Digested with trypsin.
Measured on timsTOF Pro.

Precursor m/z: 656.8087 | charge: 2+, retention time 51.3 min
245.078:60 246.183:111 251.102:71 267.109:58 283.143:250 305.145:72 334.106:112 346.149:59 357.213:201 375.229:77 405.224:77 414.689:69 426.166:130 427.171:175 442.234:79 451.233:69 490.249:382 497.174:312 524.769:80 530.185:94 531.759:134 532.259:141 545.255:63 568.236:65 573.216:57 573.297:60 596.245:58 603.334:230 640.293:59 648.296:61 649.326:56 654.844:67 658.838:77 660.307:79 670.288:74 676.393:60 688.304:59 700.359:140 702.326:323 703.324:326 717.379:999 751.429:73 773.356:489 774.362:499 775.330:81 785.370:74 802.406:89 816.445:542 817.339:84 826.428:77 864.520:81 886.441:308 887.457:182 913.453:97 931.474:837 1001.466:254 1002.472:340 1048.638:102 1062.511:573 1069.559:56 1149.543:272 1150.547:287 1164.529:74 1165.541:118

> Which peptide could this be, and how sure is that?
YSMDVNLDEVK 99%

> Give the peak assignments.
y(6) (717.379), y(8) (931.474), y(9) (1062.511), y(7) (816.445), y(4) (490.249), b(4) (497.174), y(10) iso1 (1150.547), y(10) (1149.543), y(5) (603.334), y(3)-H2O (357.213), y(9) 2+ iso1 (532.259), y(6)-NH3 (700.359), y(9) 2+ (531.759), int(SMD) (334.106), y(2) (246.183), y(8)-H2O (913.453), y(3) (375.229), b(2) (251.102), parent-NH3 2+ (648.296), int(DE) (245.078), b(5) (596.245)
Probable second peptide in the scan: FYDLASNYYR, 2+, precursor 656.31. Ions: b(3) (426.166), y(6) (773.356), y(7) (886.441), y(8) (1001.466), y(9) (1164.529)